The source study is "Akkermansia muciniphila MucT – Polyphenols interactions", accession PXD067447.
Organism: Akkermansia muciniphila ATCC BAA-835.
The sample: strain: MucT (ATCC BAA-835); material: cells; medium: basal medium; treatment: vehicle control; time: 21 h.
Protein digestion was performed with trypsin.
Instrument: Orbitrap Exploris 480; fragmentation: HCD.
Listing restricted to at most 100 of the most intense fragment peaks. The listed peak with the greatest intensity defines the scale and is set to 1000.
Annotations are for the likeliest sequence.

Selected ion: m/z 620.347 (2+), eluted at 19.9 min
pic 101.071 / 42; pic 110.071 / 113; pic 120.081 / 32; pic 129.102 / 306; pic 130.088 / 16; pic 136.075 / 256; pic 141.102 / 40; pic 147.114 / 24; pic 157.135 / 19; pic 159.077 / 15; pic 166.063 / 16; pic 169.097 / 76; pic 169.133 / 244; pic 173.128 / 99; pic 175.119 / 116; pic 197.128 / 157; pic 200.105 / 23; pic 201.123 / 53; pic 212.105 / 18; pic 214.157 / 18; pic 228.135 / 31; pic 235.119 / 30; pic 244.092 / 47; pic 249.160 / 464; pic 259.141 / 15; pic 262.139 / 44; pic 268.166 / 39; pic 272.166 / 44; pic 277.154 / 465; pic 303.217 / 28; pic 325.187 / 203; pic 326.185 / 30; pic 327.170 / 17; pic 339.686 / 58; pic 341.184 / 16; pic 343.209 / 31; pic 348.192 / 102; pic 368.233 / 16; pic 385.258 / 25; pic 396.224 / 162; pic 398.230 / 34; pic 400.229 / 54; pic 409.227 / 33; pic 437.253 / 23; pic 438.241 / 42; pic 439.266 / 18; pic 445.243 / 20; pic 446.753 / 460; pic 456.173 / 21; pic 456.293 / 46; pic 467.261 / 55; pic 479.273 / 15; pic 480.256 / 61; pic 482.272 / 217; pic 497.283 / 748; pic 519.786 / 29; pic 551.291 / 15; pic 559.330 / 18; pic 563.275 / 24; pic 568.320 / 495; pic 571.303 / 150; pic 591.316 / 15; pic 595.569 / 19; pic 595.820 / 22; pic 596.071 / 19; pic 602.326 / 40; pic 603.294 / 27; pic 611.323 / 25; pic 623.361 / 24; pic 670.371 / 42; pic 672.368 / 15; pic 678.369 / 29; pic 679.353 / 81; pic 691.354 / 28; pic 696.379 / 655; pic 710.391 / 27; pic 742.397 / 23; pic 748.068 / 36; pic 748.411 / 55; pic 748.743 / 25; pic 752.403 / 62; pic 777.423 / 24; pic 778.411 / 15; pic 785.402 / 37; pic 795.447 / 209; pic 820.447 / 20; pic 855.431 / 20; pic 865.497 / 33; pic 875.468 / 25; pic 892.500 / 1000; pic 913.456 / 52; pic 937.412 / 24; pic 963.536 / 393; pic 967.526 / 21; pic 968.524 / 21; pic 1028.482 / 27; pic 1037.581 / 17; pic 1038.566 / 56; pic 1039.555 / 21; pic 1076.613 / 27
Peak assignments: 892.50 (y9) | 497.28 (y5) | 696.38 (y7) | 568.32 (y6) | 277.15 (b2) | 249.16 (a2) | 446.75 (y9 2+) | 963.54 (y10) | 136.08 (Imm-Y) | 169.13 (PV-CO internal) | 482.27 (y10 2+) | 795.45 (y8) | 325.19 (PVQ internal) | 396.22 (APVQ internal) | 197.13 (PV internal) | 175.12 (y1) | 348.19 (b3) | 679.35 (y7-NH3) | 169.10 (AP internal) | 480.26 (y5-NH3) | 400.23 (y4) | 438.24 (y9-NH3 2+) | 101.07 (Imm-Q) | 141.10 (AP-CO internal) | 268.17 (APV internal) | 398.23 (y8 2+) | 228.14 (VQ internal) | 1076.61 (y11) | 875.47 (y9-NH3) | 200.11 (QA internal) | 445.24 (b4) | 259.14 (b2-H2O) | 672.37 (b6) | 551.29 (y6-NH3)
Peptide: YLAPVQAPPGAR
Posterior probability: 0.98
Monoisotopic mass: 1238.6772 Da; Protein: Lipolytic protein G-D-S-L family (Amuc_1022, B2UQW3); Protein's organism: Akkermansia muciniphila; Neutral mass: 1238.679 Da